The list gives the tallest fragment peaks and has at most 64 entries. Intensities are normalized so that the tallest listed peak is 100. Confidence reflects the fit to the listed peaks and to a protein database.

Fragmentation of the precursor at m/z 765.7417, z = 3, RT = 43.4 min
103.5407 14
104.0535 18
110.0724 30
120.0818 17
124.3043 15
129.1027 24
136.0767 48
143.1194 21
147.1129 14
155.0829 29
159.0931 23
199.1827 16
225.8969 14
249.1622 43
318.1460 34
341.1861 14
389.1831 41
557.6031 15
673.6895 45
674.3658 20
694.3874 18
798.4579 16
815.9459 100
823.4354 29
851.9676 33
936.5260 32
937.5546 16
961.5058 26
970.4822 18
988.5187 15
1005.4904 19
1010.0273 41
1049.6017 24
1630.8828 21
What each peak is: 694.3874: y(5); 823.4354: y(6) +E; 936.5260: y(7) +L; 1049.6017: y(8) +L; 1630.8828: y(14); 815.9459: y(14)²⁺; 961.5058: y(17)²⁺ +GYA; 1010.0273: y(18)²⁺ +P; 673.6895: y(18)³⁺; 249.1622: a(2); 155.0829: internal PG; 318.1460: internal YPG; 389.1831: internal PGYA; 136.0767: imm Y
ID: LYPGYAPVNAAELLEYVKER
Est. probability: 0.90
Elemental formula: C107H163N25O31
Calculated mass: 2294.1947 Da
Precursor mass error: +3.7 ppm
Cleavages seen: 7 of 19
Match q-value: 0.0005
Protein match: ATP-dependent helicase (C3Y92_09755, A0A4V0YQU2)
Location: 872-891
Measured neutral mass: 2294.203 Da

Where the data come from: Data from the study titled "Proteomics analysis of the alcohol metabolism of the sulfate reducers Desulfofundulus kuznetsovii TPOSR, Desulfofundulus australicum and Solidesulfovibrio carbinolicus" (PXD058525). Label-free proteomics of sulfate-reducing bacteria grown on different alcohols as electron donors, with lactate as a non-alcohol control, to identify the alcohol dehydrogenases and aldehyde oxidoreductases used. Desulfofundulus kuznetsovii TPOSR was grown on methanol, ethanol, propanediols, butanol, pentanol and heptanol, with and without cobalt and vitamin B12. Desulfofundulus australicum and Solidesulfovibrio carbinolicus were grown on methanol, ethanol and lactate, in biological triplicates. Sample details: material: cells; genotype: wild type; treatment: electron donor: methanol; dose: 20 mM; medium: sulfate basal medium with cobalt and vitamin B12; time: mid-exponential phase. Enzyme: trypsin. Acquisition details: instrument Orbitrap Exploris 480, fragmentation HCD.